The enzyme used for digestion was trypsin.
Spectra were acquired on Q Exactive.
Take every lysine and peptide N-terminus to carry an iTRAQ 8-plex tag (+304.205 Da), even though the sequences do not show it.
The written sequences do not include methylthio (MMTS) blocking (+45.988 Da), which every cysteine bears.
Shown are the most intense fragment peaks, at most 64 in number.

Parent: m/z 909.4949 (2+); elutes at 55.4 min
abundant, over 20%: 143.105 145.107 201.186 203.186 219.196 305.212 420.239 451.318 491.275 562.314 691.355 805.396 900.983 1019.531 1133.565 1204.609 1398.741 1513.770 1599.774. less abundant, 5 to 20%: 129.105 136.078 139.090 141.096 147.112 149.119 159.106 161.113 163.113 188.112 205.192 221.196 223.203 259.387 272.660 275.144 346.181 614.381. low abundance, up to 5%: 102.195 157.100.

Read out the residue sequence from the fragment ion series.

Precursor m/z 909.4949 at 2+ works out to 1816.975 Da neutral mass.

y-ion series, C-terminus onward, starting at 19.018 (water plus a proton):
y1 451.318: +432.300 = K(+304.21)
y2 614.381: +163.063 = Y
y(n) 1398.741: +784.360 = residues left unassigned
The whole peptide (MH+) lies 419.24 above the last y ion, matching D with the terminal +304.21

b series | from N-terminus | start H+ (1.007):
b1 420.239: +419.232 = D with the terminal +304.21
b2 491.275: +71.036 = A
b3 562.314: +71.039 = A
b4 691.355: +129.041 = E
b5 805.396: +114.041 = N
b7 1019.531: +214.135 = a gap, perhaps L/I + T
b8 1133.565: +114.034 = N
b9 1204.609: +71.044 = A
Beyond the last b ion, up to the whole peptide (MH+, less water): 595.36 = a gap, perhaps K(+304.21) + Y

The steps fix DAAEN(214.135 Da)NAYK, where a mass stands for residues that they leave open.

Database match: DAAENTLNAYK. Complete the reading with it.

Gap 214.135 -> TL (214.132)
Total: 1816.978 Da calculated, 1816.975 Da from the precursor.

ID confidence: 0.99
Fragment matches: 451.318 y1 | 614.381 y2 | 1398.741 y10 | 420.239 b1 | 491.275 b2 | 562.314 b3 | 691.355 b4 | 805.396 b5 | 1019.531 b7 | 1133.565 b8 | 1204.609 b9 | 900.983 prec-NH3++ | 305.212 cleaved tag